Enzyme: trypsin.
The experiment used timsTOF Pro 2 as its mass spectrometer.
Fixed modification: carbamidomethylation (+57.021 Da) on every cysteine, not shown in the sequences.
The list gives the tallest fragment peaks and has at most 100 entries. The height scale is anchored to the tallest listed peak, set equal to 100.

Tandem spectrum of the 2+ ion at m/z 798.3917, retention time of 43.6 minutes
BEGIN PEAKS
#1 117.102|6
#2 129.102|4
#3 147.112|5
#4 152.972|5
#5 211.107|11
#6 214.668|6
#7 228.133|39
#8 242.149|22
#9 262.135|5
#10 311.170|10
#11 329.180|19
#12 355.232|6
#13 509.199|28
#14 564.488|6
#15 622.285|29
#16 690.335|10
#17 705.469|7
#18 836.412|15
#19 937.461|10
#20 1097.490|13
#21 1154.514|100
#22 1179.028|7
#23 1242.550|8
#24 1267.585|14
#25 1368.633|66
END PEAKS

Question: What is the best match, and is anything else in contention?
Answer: VQTLGCTTIICSDK (very strong, 99%)

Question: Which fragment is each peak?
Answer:
129.102  y1-H2O
147.112  y1
211.107  b2-NH3
228.133  b2
262.135  y2
311.170  b3-H2O
329.180  b3
509.199  y4
622.285  y5
836.412  y7
937.461  y8
1097.490  y9
1154.514  y10
1267.585  y11
1368.633  y12

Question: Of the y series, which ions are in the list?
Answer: y1, y2, y4, y5, y7, y8, y9, y10, y11 and y12.